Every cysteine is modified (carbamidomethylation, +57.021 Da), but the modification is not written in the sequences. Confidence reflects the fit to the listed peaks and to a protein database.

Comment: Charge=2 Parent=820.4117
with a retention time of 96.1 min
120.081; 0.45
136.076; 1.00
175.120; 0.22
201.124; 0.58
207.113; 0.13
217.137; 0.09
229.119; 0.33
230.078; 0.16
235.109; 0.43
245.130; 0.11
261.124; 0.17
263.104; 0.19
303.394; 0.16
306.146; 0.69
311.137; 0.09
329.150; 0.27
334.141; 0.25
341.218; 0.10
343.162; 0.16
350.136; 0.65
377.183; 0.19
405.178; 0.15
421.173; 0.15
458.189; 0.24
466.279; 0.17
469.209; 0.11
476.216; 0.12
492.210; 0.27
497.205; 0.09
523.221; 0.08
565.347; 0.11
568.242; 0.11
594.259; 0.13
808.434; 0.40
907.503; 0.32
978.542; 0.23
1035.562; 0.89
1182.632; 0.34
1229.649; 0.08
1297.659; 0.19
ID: DLNDFGAVNEVYKR
Certainty: 0.99
Close rivals: none in contention
Elemental formula: C72H110N20O24; Precursor error: +5.3 ppm; Protein: RutC family protein UK114 (UK114, Q9V3W0); Protein positions: 85-98
Fragment annotation: 175.120 y1, 466.279 y3, 565.347 y4, 808.434 y6, 907.503 y7, 978.542 y8, 1035.562 y9, 1182.632 y10, 1297.659 y11, 229.119 b2, 343.162 b3, 458.189 b4, 201.124 a2, 230.078 internal-ND, 235.109 internal-DF-CO, 263.104 internal-DF, 120.081 imm F, 136.076 imm Y

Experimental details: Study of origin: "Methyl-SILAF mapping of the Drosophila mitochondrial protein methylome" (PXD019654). Sample origin: Drosophila melanogaster. Proteins were proteolysed with trypsin. Fragmentation: HCD.